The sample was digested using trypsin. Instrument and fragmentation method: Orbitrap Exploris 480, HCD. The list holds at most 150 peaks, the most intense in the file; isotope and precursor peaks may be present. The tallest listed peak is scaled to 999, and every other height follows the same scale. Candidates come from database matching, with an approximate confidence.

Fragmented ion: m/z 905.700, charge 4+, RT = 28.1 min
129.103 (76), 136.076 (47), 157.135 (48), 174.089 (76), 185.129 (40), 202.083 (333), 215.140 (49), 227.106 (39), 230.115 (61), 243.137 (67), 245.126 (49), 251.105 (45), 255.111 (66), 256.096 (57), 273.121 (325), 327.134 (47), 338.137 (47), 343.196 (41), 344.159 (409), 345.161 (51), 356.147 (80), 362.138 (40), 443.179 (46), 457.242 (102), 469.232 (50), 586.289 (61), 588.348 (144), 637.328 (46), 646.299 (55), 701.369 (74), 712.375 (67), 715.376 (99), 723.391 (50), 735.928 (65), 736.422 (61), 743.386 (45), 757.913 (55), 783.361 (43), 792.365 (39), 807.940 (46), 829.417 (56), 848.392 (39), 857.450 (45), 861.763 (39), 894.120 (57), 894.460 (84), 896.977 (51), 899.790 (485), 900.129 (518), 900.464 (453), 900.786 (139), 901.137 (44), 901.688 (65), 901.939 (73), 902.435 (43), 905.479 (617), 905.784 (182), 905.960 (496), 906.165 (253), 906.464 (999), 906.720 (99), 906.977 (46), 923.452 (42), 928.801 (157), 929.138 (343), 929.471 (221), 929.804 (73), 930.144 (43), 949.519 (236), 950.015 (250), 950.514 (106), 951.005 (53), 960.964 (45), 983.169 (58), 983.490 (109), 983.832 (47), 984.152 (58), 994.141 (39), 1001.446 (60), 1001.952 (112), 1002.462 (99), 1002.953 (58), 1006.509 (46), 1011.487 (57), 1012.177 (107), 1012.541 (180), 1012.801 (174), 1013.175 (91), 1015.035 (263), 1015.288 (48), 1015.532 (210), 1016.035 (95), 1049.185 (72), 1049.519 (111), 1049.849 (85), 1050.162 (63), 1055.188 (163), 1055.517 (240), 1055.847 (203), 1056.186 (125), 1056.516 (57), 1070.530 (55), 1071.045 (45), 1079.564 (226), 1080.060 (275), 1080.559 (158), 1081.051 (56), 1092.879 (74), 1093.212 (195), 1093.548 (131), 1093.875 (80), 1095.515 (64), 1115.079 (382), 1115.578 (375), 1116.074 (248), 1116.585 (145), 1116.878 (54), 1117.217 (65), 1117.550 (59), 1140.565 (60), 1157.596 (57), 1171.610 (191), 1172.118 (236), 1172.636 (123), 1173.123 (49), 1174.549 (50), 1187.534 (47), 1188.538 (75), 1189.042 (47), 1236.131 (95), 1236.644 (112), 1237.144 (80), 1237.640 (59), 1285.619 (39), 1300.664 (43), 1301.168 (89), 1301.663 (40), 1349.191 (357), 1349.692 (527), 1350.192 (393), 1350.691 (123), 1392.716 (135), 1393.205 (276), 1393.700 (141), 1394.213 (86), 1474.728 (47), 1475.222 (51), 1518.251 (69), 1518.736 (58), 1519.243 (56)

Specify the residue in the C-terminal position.
K = lysine.

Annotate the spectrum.
y1-H2O 129.103, immonium Y 136.076, internal AL-CO 157.135, a2 174.089, internal AL 185.129, b2 202.083, internal LE-CO 215.140, internal PE 227.106, internal SAA 230.115, internal LE 243.137, a3 245.126, internal SY 251.105, b3-H2O 255.111, b3-NH3 256.096, b3 273.121, b4-NH3 327.134, internal SYS 338.137, b4 344.159, b4+i 345.161, internal PEE 356.147, internal SPEE 443.179, b5 457.242, internal PEEL 469.232, b6 586.289, y5 588.348, y13²⁺ 735.928, y16-H2O²⁺ 896.977, y24³⁺ 899.790, y24³⁺+i 900.129, y24³⁺+2i 900.464, y25³⁺ 928.801, y25³⁺+i 929.138, y25³⁺+2i 929.471, y25³⁺+3i 929.804, y17²⁺ 949.519, y17²⁺+i 950.015, y17²⁺+2i 950.514, y26³⁺ 983.169, y18-NH3²⁺ 1006.509, b28³⁺ 1011.487, y27³⁺ 1012.177, y18²⁺ 1015.035, y18²⁺+i 1015.532, y18²⁺+2i 1016.035, y28³⁺ 1055.188, y28³⁺+i 1055.517, y28³⁺+2i 1055.847, y28³⁺+3i 1056.186, y19-H2O²⁺ 1070.530, y19-NH3²⁺ 1071.045, y19²⁺ 1079.564, y19²⁺+i 1080.060, y19²⁺+2i 1080.559, y19²⁺+3i 1081.051, y29³⁺ 1092.879, y29³⁺+i 1093.212, y29³⁺+2i 1093.548, y29³⁺+3i 1093.875, y20²⁺ 1115.079, y20²⁺+i 1115.578, y20²⁺+2i 1116.074, y20²⁺+3i 1116.585, y21²⁺ 1171.610, y21²⁺+i 1172.118, y22²⁺ 1236.131, y23²⁺ 1300.664, y23²⁺+i 1301.168, y23²⁺+2i 1301.663, y24²⁺ 1349.191, y24²⁺+i 1349.692, y24²⁺+2i 1350.192, y24²⁺+3i 1350.691, y25²⁺ 1392.716

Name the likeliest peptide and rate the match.
NSAALESYSPEELAEMSPQDAERLGIKDGERVK
Probability: 99%

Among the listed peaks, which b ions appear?
b2, b3, b4, b5, b6 and b28.

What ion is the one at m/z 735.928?
Ion: y13²⁺. m/z: 735.928. Corresponds to the last 13 residues (AERLGIKDGERVK), charge 2+.